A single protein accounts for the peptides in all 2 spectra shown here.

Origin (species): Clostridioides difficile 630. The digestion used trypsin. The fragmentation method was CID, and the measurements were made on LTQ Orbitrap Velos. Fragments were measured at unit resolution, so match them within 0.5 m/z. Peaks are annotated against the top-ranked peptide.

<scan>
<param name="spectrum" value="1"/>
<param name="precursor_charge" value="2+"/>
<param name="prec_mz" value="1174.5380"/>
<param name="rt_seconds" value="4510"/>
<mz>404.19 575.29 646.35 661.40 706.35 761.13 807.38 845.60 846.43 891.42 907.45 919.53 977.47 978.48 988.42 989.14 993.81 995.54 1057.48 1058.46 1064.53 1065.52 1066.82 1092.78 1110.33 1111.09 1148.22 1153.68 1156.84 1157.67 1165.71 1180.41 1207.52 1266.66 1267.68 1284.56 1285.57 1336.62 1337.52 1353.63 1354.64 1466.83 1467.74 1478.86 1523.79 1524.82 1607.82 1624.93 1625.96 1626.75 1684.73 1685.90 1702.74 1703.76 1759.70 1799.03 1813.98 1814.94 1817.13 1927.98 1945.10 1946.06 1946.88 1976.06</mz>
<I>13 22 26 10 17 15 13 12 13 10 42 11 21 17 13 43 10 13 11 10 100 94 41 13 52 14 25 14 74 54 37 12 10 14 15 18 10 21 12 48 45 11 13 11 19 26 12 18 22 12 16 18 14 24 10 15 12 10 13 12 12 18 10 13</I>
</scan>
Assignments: 404.19: y4; 646.35: y6; 1064.53: y9; 1266.66: y11; 1353.63: y12; 1466.83: y13; 1523.79: y14; 1624.93: y15; 1976.06: y18; 988.42: y18++; 1066.82: y20++; 1110.33: y21++; 995.54: b10; 1284.56: b13; 1702.74: b16; 1336.62: y12-NH3; 1607.82: y15-NH3; 575.29: b6-H2O; 706.35: b7-H2O; 807.38: b8-H2O; 977.47: b10-H2O; 1684.73: b16-H2O; 1165.71: precursor-H2O++; 1285.57: b13 isotope; 1337.52: y12-NH3 isotope; 1354.64: y12 isotope; 1625.96: y15 isotope; 1685.90: b16-H2O isotope
Call: ESGVYGMTGISSDFRDIEDAAK
Estimated confidence: firm
Other possibilities: -

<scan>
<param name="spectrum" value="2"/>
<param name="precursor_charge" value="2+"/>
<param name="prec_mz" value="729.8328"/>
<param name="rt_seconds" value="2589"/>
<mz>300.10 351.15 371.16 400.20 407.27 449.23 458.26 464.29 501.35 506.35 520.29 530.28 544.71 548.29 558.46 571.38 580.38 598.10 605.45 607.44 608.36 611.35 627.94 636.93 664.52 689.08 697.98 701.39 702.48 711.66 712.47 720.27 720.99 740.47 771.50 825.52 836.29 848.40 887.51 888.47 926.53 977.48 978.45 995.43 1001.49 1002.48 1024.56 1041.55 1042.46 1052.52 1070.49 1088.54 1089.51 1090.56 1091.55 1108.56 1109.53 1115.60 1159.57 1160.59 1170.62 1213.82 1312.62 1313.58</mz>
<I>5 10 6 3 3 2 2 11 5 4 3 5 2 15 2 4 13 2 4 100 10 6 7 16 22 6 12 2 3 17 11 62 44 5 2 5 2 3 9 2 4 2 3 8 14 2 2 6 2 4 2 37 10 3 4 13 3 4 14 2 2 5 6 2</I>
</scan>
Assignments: 351.15: y3; 464.29: y4; 611.35: y5; 740.47: y6; 887.51: y7; 1001.49: y8; 501.35: y8++; 1088.54: y9; 1159.57: y10; 580.38: y10++; 636.93: y11++; 300.10: b3; 371.16: b4; 458.26: b5; 848.40: b8; 995.43: b9; 1108.56: b10; 1312.62: b12; 1070.49: y9-H2O; 701.39: b7-H2O; 977.48: b9-H2O; 978.45: b9-NH3; 1091.55: b10-NH3; 720.99: precursor-H2O++; 888.47: y7 isotope; 1002.48: y8 isotope; 1089.51: y9 isotope; 1109.53: b10 isotope; 1160.59: y10 isotope; 1313.58: b12 isotope
Call: ADIASNM[Oxidation]EFLGM[Oxidation]K
Estimated confidence: firm
Other possibilities: -

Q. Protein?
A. Acetate kinase (ackA, Q18B36).

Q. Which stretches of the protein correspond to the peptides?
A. ESGVYGMTGISSDFRDIEDAAK (272-293), ADIASNMEFLGMK (342-354).

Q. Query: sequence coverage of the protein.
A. 9% of the sequence (35 out of 398 residues).